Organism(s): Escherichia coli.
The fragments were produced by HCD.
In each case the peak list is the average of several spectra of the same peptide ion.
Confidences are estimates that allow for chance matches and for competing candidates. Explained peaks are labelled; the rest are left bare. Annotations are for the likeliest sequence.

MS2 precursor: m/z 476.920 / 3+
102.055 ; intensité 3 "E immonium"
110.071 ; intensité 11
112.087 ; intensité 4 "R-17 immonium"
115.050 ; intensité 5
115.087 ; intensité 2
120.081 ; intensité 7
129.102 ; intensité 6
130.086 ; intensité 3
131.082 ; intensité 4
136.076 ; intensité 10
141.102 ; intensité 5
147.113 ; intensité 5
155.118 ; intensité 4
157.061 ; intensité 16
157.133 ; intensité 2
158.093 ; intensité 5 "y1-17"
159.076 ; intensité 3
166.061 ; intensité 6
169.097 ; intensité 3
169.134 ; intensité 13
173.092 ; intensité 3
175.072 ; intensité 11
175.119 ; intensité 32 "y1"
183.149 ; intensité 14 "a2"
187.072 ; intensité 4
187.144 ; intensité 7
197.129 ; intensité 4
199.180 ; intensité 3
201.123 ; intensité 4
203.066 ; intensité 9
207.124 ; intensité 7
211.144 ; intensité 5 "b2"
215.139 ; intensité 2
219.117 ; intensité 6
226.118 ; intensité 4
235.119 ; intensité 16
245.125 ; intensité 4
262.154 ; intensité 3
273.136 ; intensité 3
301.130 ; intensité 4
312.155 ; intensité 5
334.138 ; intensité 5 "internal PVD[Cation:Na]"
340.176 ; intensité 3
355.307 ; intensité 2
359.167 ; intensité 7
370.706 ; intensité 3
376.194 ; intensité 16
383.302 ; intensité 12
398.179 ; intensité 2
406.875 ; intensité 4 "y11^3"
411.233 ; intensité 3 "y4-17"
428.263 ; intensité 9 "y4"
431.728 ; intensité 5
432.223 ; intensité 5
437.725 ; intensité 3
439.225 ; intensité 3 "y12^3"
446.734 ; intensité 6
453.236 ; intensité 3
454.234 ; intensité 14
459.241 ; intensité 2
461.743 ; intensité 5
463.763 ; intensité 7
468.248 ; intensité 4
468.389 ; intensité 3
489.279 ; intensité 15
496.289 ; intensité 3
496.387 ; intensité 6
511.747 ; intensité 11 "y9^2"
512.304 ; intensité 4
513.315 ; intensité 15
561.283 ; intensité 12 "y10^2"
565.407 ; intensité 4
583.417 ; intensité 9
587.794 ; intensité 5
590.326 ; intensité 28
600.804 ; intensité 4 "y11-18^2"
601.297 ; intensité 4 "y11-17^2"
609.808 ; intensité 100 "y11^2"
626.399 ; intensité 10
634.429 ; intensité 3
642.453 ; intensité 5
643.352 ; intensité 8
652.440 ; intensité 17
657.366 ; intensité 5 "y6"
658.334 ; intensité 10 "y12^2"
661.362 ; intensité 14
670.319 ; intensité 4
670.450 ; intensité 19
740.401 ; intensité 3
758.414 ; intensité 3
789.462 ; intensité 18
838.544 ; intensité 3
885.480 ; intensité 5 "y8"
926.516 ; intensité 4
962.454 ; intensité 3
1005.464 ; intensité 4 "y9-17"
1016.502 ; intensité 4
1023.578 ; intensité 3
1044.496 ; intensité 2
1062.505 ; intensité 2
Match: LPPVDVETQPGVR and a sodium ion in place of a proton (+21.982 Da), position not fixed by the fragments (confidence 99%)
Species: Escherichia coli